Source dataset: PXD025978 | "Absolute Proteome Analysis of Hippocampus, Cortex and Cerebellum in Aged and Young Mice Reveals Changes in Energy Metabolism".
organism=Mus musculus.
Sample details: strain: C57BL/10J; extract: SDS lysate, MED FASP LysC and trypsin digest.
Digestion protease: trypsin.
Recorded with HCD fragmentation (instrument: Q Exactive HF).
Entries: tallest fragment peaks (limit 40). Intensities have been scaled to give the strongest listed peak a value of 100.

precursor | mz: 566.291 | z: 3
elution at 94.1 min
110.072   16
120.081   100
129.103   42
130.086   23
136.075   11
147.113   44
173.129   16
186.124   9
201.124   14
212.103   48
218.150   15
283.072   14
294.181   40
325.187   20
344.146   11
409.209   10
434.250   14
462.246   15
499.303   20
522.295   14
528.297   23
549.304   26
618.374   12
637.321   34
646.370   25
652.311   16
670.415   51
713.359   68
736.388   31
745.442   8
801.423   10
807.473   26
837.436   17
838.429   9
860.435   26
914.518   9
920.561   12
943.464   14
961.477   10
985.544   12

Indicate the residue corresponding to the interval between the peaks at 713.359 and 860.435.
Measured gap 147.076 versus residue mass 147.068: a match to phenylalanine (F).

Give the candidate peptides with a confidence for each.
NVRDLDFTVDLDFK
Confidence: firm

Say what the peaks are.
| m/z | ion |
|---|---|
| 120.081 | Imm-F |
| 129.103 | y1-H2O |
| 130.086 | y1-NH3 |
| 147.113 | y1 |
| 173.129 | internal-TV-CO |
| 186.124 | a2 |
| 201.124 | internal-TV |
| 294.181 | y2 |
| 344.146 | internal-DLD |
| 409.209 | y3 |
| 522.295 | y4 |
| 637.321 | y5 |
| 713.359 | b6 |
| 736.388 | y6 |
| 837.436 | y7 |
| 860.435 | b7 |
| 943.464 | b8-H2O |
| 961.477 | b8 |

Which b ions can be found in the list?
b6, b7 and b8.

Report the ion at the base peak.
Peak m/z 120.081 -> Imm-F: the immonium ion of phenylalanine.

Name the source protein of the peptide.
Protein arginine N-methyltransferase 8 (Prmt8, Q6PAK3), residues 366 to 379.

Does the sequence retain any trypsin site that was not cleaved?
The peptide has 1, after R3.